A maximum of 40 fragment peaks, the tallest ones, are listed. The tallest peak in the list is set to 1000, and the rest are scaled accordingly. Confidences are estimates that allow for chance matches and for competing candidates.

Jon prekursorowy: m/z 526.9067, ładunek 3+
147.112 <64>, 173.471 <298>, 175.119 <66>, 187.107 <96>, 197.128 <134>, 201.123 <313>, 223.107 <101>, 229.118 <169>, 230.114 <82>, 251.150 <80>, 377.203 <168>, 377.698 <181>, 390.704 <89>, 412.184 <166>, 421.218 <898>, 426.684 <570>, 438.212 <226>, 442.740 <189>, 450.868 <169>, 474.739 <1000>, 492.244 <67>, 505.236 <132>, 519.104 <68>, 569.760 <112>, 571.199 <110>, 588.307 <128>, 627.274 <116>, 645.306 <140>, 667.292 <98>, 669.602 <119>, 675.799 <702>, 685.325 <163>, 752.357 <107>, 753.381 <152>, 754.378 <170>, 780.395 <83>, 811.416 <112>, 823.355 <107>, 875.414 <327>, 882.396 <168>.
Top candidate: VEPDNEDFKESNR 0.99
Mods: none; Formula: C65H99N19O27; Precursor error: +1.6 ppm; Bonds covered: 6 of 12; Precursor neutral mass: 1577.698 Da
Annotated peaks: 175.119 [y1] | 201.123 [a2] | 229.118 [b2] | 390.704 [y6++] | 450.868 [y11+++] | 492.244 [int. FKES] | 505.236 [y4] | 569.760 [y9++] | 571.199 [int. PDNED] | 627.274 [y10++] | 675.799 [y11++] | 780.395 [y6]

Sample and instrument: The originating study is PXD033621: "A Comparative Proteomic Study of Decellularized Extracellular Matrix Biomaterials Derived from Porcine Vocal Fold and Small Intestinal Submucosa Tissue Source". The analysed material came from Sus scrofa. Sample conditions: material: vocal fold; treatment: native (not decellularized). Protein digestion was performed with trypsin. Which instrument? Orbitrap Fusion.